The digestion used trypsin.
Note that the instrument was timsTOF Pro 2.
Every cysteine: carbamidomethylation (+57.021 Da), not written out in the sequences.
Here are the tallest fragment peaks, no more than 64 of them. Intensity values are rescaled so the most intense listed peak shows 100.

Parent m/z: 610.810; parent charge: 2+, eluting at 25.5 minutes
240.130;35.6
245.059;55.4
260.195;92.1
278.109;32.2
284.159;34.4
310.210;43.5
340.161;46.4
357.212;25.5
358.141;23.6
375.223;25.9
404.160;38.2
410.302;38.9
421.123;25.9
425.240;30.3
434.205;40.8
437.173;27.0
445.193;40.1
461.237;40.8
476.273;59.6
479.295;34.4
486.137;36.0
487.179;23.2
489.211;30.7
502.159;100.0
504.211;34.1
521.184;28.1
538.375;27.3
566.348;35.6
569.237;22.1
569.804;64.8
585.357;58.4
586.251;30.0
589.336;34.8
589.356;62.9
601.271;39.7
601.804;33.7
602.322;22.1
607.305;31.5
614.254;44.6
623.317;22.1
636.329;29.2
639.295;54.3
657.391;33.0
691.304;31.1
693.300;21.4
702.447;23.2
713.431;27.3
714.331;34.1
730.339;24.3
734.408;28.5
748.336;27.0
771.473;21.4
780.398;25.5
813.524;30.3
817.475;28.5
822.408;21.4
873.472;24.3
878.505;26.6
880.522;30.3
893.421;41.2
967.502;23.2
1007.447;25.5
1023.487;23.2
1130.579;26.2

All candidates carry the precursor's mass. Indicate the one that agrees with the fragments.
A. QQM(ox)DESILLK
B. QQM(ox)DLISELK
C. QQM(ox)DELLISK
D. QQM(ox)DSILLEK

B
Number of matched b and y ions: 4 for A, 6 for B, 3 for C and 3 for D.

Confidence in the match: 0.99
Interpreted peaks: {"y2": 260.20, "y4": 476.27, "y5": 589.36, "y6": 702.45, "y7": 817.48, "b3": 404.16, "b3-64": 340.16, "b4-17": 502.16, "b5-18": 614.25, "prec-18^2": 601.80, "int QM(ox)DL": 504.21}